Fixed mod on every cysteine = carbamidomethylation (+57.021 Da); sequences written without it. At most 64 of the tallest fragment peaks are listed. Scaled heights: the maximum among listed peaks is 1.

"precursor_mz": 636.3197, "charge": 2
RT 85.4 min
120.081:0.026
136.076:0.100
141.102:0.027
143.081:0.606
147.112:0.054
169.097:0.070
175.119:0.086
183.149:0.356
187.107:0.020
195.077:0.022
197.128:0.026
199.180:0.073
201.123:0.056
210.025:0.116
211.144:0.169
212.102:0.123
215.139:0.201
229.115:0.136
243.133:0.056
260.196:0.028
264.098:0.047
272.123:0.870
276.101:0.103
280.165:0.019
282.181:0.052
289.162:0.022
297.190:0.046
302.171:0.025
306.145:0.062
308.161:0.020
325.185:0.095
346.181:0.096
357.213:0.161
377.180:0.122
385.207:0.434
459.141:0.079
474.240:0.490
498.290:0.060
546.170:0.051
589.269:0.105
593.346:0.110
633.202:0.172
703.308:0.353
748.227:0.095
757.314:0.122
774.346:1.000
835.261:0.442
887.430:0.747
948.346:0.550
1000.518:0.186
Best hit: [+43.0058]-VEIIANDQGNR
ID confidence: 0.60
Alternative assignments: [+43.0058]-VEILANDQGNR (0.30)
Mass alone cannot separate the I and L versions.
Observed mass: 1270.625 Da
Annotation (best match): 143.081 -> b1 | 175.119 -> y1 | 215.139 -> int(EI-28) | 243.133 -> int(EI) | 272.123 -> b2 | 289.162 -> y2 | 346.181 -> y3 | 357.213 -> a3 | 385.207 -> b3 | 474.240 -> y4 | 498.290 -> b4 | 589.269 -> y5 | 703.308 -> y6 | 757.314 -> y7-17 | 774.346 -> y7 | 887.430 -> y8 | 1000.518 -> y9

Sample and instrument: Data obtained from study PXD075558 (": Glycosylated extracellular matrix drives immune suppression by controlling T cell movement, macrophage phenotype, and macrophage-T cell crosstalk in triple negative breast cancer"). The analysed material came from Homo sapiens. The peptides come from proteins digested with trypsin. MS used: Q Exactive.